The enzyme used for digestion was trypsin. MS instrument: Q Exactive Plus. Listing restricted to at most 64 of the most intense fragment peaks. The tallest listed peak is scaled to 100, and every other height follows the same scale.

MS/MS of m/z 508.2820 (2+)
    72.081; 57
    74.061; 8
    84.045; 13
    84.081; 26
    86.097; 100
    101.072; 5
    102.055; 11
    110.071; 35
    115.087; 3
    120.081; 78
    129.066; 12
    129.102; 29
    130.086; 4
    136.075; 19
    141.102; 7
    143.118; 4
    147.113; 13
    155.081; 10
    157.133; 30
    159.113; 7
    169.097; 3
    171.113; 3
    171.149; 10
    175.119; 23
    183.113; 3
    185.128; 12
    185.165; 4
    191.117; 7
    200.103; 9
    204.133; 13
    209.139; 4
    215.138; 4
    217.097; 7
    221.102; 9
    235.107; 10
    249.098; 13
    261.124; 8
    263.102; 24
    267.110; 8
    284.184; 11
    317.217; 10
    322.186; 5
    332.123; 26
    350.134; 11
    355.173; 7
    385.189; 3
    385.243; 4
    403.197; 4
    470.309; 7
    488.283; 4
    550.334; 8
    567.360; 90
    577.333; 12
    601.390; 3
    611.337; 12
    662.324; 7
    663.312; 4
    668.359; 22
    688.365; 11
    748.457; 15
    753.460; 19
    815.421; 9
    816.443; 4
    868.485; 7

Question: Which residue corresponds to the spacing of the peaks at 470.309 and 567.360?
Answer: For a gap of 97.051, the match is proline (P), with residue mass 97.053.

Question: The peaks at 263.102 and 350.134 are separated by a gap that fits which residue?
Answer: The distance between the peaks is 87.032, which fits the residue mass of serine (S), 87.032.

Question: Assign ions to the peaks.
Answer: y1 at 175.119, y4 at 470.309, y5 at 567.360, y5^2+ at 284.184, y7 at 753.460, y8 at 868.485, b2 at 263.102, b3 at 350.134, y5-NH3 at 550.334, b3-H2O at 332.123, a2 at 235.107, immonium V at 72.081, immonium F at 120.081

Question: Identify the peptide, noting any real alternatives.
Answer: FDSVPPVVR
How sure: 99%
Alternative assignments: none